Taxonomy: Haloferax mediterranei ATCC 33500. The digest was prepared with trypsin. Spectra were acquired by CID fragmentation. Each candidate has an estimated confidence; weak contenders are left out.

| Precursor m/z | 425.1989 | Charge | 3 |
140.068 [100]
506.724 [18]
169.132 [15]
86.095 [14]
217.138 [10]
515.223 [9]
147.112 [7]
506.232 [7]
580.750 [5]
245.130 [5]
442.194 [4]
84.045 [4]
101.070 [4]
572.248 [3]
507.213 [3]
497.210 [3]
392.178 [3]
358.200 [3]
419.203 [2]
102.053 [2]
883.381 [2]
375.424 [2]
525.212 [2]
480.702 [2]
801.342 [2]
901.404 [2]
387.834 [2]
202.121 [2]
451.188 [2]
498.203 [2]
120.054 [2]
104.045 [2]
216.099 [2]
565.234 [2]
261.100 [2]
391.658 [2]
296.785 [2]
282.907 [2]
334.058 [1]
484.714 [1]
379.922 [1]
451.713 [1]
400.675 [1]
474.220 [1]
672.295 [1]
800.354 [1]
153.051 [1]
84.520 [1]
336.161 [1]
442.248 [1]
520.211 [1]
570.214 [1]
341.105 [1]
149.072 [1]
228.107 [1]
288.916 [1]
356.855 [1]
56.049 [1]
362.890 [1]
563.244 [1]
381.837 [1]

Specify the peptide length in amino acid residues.
The peptide is 11 residues long.

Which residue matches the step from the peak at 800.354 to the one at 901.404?
That is a gap of 101.050, so it matches threonine (T) (residue mass 101.048).

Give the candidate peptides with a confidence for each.
LMQTEDNTGHK
How sure: almost certain
Alternative assignments: none in contention

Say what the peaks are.
84.045: Imm-E-18
86.095: Imm-L/I
101.070: Imm-Q
147.112: y1
217.138: a2
245.130: b2
336.161: y6^2+
400.675: y7^2+
419.203: parent-18^3+
442.194: y8-18^2+
442.248: y4
506.232: y9-18^2+
506.724: y9-17^2+
572.248: y10-17^2+
580.750: y10^2+
800.354: y7
883.381: y8-18
901.404: y8

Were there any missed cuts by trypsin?
The peptide contains none.

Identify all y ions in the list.
y1, y4, y6, y7, y8 and y10.

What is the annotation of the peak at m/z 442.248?
The ion at m/z 442.248 is y4, corresponding to the last 4 residues (TGHK), charge 1+.

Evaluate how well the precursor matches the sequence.
The calculated value is m/z 425.1996, and the resulting error is -1.6 ppm.